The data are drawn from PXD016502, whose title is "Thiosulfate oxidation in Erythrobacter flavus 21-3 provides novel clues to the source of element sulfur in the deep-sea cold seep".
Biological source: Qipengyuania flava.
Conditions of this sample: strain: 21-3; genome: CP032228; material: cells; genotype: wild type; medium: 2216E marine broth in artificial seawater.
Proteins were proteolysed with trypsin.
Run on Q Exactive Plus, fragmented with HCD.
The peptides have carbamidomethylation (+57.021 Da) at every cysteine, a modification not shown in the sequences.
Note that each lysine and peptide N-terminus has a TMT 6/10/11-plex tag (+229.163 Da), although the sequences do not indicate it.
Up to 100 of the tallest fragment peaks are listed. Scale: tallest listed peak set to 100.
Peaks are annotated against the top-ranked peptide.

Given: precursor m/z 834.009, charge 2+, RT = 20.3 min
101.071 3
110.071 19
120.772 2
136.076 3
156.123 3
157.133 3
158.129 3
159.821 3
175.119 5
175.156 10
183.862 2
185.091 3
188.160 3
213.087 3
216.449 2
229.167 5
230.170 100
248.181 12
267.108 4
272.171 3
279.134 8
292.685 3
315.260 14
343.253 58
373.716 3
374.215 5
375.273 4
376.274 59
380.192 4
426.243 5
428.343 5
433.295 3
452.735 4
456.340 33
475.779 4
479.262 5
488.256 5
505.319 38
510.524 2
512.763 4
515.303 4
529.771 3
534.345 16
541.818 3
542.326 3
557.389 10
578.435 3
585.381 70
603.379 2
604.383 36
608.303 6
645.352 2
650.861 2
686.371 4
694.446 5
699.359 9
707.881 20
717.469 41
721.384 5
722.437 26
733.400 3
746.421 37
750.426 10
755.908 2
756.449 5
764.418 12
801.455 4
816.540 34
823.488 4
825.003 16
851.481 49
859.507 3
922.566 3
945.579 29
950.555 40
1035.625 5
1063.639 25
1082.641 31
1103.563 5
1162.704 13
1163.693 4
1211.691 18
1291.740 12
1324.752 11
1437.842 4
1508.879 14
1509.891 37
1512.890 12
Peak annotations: 376.274 = y1 +K; 505.319 = y2 +E; 604.383 = y3 +V; 717.469 = y4 +I; 816.540 = y5 +V; 945.579 = y6 +E; 1082.641 = y7 +H; 541.818 = y7 2+; 1211.691 = y8 +E; 1324.752 = y9 +L; 343.253 = b1 +L; 456.340 = b2 +L; 585.381 = b3 +E; 722.437 = b4 +H; 851.481 = b5 +E; 426.243 = b5 2+; 950.555 = b6 +V; 475.779 = b6 2+; 1063.639 = b7 +I; 1162.704 = b8 +V; 1291.740 = b9 +E; 315.260 = a1; 428.343 = a2; 557.389 = a3; 694.446 = a4; 823.488 = a5; 825.003 = precursor-H2O 2+; 267.108 = internal-EH; 380.192 = internal-LEH; 479.262 = internal-HEVI; 110.071 = imm. H; 230.170 = intact tag
Interpretation: LLEHEVIVEK [confident]
Matched intensity: 70%
Backbone bonds with an ion: 9 of 9
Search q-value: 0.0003
From protein: Translation initiation factor IF-2 (infB, A0A5P6NE45)
Protein's organism: Qipengyuania flava
Residues whose order the peaks leave open: none